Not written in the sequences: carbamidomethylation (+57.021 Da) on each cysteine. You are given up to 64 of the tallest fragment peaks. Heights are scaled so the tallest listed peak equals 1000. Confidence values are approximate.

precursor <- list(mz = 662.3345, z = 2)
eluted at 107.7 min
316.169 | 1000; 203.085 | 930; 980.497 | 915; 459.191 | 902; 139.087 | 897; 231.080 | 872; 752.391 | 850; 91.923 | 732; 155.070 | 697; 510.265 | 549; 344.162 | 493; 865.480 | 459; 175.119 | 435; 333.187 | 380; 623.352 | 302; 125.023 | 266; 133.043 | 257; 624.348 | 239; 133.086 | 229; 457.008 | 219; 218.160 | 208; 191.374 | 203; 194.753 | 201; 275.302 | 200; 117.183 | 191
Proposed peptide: (fo)-MALDIEIATYR (prob. 90%)
Molecular formula: C58H94N14O19S
Calculated monoisotopic mass: 1322.6540 Da
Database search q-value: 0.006
Ion assignments: 175.12 [y1] | 203.09 [a2] | 231.08 [b2] | 316.17 [a3] | 344.16 [b3] | 459.19 [b4] | 510.27 [y4] | 623.35 [y5] | 752.39 [y6] | 865.48 [y7] | 980.50 [y8]

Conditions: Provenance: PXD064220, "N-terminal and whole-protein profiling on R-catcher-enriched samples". Source species: Homo sapiens. R-catcher pull-down; lysis in guanidine with TCEP and chloroacetamide; tryptic digestion; high-pH RPLC fractionation concatenated to 12 fractions; nano-LC C18 50 cm, Q Exactive, data-dependent MS/MS. The digest was prepared with trypsin. Acquisition: HCD on Q Exactive.